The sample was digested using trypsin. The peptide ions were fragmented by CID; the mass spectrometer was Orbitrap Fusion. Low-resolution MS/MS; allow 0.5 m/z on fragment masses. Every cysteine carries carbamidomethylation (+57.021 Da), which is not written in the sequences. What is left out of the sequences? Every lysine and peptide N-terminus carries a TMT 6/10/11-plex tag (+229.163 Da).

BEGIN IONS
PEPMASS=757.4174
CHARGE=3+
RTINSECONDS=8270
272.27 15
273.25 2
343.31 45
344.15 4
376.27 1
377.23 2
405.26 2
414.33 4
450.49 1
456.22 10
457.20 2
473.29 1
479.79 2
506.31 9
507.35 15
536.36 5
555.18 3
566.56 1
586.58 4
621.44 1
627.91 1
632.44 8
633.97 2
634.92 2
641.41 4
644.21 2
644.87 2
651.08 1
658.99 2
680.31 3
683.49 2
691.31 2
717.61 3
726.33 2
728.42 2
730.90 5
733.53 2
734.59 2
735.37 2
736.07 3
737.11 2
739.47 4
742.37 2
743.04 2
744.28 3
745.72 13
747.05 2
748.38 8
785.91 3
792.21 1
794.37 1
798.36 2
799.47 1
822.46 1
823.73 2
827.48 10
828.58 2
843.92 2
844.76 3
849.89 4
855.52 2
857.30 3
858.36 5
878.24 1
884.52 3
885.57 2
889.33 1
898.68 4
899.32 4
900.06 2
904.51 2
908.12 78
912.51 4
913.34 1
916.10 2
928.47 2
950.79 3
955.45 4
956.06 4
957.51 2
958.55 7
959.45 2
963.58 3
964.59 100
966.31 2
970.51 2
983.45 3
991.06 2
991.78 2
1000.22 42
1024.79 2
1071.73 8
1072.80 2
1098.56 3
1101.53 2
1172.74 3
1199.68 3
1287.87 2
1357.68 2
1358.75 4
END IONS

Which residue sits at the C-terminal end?
Arginine (R)

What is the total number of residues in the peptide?
20 residues long.

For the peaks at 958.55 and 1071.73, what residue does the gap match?
Here the gap is 113.18, a match for leucine or isoleucine (L/I) with its residue mass of 113.08.

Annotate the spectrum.
y2 +PR 272.27; y4 +IA 456.22; y6 +QV 683.49; y8 +ND 912.51; y9 +A 983.45; y10 +D 1098.56; y11 +T 1199.68; b2 +LA 414.33; b5 +GGL 641.41; b7 +SV 827.48; b8 +M 958.55; b9 +I 1071.73; b10 +T 1172.74; b11 +D 1287.87; b12 +A 1358.75; b16^2+ 908.12; b18^2+ +IA 1000.22; y3 or b1 343.31; y19^2+ or b17^2+ 964.59; y4 isotope 457.20; b7 isotope 828.58; y8 isotope 913.34; b8 isotope 959.45; b9 isotope 1072.80

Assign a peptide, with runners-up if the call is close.
LAGGLSVMITDANDQVIAPR 99%

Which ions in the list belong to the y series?
y2, y4, y6, y8, y9, y10 and y11.

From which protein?
Uncharacterized protein (PAPYR_4244, A0ABQ8UKV5), residues 209 to 228.

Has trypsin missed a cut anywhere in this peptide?
The peptide contains none.

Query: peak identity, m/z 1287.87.
The peak at m/z 1287.87 is assigned to b11, which represents the first 11 residues (LAGGLSVMITD), charge 1+.